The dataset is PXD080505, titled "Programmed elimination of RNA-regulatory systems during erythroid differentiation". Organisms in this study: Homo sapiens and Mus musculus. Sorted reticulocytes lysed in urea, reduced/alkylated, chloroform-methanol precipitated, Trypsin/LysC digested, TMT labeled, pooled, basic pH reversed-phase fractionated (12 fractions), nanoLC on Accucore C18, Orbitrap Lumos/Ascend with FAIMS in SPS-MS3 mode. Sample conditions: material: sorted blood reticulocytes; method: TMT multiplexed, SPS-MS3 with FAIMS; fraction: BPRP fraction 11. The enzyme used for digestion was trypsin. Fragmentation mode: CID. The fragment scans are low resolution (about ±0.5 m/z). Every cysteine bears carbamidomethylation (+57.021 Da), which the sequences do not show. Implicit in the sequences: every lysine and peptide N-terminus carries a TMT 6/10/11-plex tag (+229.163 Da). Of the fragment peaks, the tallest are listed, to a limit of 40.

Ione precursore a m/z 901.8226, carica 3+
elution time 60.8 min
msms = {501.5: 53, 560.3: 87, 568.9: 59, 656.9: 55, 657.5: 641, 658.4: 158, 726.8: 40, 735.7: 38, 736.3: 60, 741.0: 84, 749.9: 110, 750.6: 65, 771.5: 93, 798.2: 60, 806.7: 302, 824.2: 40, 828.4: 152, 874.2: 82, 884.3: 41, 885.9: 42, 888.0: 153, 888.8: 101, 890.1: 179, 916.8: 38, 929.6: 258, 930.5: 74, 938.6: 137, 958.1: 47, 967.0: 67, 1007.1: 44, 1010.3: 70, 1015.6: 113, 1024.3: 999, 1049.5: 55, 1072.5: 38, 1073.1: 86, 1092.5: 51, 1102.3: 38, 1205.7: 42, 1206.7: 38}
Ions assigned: y3 560.3, y4 657.5, y5 771.5, y6 828.4, y7 929.6, y8 1092.5, y9 1205.7, y19^2 1102.3, b9 1049.5, b10^2 568.9, b13^2 749.9, b16^2 938.6, b17^2 967.0, b18^2 1024.3, b19^2 1072.5, b13-18^2 741.0, b17-18^2 958.1, b14^2 or y21^3 806.7, y4 isotope 658.4, y7 isotope 930.5, y9 isotope 1206.7
Rank 1: GVDVVVGGHSNTFLYTGNPPSK, 0.99
Modified residues: only the fixed ones
Elemental formula: C116[13C]8H193N29[15N]2O36
Mass error: +1.0 ppm
Explained intensity: 72%
Backbone bonds with an ion: 10 of 21
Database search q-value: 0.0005
Protein match: 5'-nucleotidase (NT5E, P21589)
Species: Homo sapiens
Residues the ladder does not order: G1-D3, V4-H9, N11-F13, P20-K22